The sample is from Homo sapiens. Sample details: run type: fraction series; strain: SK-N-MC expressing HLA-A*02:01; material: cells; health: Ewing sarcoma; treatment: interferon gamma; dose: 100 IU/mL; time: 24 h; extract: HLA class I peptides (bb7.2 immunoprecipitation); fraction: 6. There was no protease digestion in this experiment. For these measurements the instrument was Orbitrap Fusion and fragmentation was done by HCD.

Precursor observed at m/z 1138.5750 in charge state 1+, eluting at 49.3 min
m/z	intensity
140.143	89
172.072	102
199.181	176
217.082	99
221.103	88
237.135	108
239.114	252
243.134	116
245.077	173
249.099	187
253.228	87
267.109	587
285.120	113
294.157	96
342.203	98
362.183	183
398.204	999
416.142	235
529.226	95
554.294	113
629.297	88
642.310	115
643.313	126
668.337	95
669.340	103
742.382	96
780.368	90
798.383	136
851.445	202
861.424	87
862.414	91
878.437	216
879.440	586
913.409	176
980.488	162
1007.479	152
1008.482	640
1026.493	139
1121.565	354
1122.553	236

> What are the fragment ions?
199.181  a2
243.134  y2-H2O
294.157  internal GVH
342.203  b3
398.204  y3
416.142  internal DENG
554.294  y5
642.310  b6
668.337  y6
878.437  b8
1007.479  b9

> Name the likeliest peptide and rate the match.
1) IIDENGVHEL: 0.99